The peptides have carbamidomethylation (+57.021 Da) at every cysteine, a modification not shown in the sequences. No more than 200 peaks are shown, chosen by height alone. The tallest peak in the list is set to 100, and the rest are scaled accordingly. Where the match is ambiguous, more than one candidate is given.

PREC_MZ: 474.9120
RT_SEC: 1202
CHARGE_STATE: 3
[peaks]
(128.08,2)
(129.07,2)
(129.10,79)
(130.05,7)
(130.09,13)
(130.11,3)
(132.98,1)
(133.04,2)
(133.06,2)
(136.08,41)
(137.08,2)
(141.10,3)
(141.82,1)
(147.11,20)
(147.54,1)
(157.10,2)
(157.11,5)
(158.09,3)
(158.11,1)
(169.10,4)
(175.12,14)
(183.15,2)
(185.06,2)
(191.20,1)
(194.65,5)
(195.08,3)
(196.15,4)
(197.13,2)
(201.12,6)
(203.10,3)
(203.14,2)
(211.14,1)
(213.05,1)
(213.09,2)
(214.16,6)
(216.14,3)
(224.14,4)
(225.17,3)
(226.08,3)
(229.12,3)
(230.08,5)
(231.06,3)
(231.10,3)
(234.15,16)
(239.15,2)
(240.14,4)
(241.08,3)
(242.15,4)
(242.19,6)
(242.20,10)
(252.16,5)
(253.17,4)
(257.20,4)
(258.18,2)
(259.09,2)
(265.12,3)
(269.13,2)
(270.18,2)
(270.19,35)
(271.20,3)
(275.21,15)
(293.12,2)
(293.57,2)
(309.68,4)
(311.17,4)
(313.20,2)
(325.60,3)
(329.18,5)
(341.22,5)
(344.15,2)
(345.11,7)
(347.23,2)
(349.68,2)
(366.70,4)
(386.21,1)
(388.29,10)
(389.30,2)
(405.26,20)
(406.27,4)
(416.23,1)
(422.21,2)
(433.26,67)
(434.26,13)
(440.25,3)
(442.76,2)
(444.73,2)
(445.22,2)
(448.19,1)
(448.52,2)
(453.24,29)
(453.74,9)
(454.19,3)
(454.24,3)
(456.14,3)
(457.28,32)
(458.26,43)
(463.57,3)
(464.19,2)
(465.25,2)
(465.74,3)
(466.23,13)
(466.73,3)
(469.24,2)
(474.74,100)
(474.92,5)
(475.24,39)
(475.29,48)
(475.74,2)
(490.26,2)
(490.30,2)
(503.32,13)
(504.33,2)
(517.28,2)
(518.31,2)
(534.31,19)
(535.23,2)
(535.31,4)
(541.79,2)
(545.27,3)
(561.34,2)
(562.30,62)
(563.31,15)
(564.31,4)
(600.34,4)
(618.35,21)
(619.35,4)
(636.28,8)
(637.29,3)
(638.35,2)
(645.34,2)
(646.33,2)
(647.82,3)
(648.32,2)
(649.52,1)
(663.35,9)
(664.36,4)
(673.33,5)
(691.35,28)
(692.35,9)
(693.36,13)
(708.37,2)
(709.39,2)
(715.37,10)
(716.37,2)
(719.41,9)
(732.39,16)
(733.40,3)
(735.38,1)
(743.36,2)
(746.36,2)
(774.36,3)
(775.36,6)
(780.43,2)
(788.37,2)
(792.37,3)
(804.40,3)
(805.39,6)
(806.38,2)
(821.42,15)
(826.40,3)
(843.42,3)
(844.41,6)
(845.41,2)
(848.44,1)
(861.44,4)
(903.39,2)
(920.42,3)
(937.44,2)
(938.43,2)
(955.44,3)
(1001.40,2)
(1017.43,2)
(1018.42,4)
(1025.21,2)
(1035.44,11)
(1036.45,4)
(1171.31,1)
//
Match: RLYEENDDLKK
Assignment confidence: 99%
Formula: C61H99N17O22
Theoretical neutral mass: 1421.7151 Da
Bonds covered: 9 of 10
Source protein: Lamin-C-like (LOC113501742, A0A7E5WDM1)
Order not fixed by the main ion series: R1-L2
Labelled peaks: 129.10: y1-18, 130.09: y1-17, 130.11: y1-18 M+1, 136.08: Y immonium, 137.08: Y immonium M+1, 147.11: y1, 194.65: y3^2, 201.12: internal DL-28, 229.12: internal DL, 230.08: internal ND, 231.06: internal DD, 231.10: internal EE-28, 241.08: internal EE-18, 242.19: internal LK, 242.20: a2, 252.16: y4^2, 257.20: y2-18, 258.18: y2-17, 259.09: internal EE, 265.12: internal YE-28, 270.19: b2, 271.20: b2 M+1, 275.21: y2, 293.12: internal YE, 309.68: y5^2, 344.15: internal DDL, 345.11: internal NDD, 366.70: y6^2, 388.29: y3, 389.30: y3 M+1, 405.26: a3, 406.27: a3 M+1, 416.23: b3-17, 422.21: y7-18^2, 433.26: b3, 434.26: b3 M+1, 469.24: prec-17^3, 474.92: prec^3, 503.32: y4, 504.33: y4 M+1, 534.31: a4, 535.31: a4 M+1, 545.27: b4-17, 562.30: b4, 563.31: b4 M+1, 564.31: b4 M+2, 600.34: y5-18, 618.35: y5, 619.35: y5 M+1, 663.35: a5, 673.33: b5-18, 691.35: b5, 692.35: b5 M+1, 715.37: y6-17, 716.37: y6-17 M+1, 732.39: y6, 733.40: y6 M+1, 805.39: b6, 843.42: y7-18, 844.41: y7-17, 845.41: y7-17 M+1, 861.44: y7, 903.39: b7-17, 920.42: b7, 1017.43: b8-18, 1018.42: b8-17, 1035.44: b8, 1036.45: b8 M+1

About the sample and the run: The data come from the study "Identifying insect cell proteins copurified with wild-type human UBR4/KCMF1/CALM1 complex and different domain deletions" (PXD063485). The sample was taken from Trichoplusia ni. Digestion of the proteins employed trypsin. The mass spectrometer used was Orbitrap Exploris 480, with HCD as the fragmentation method.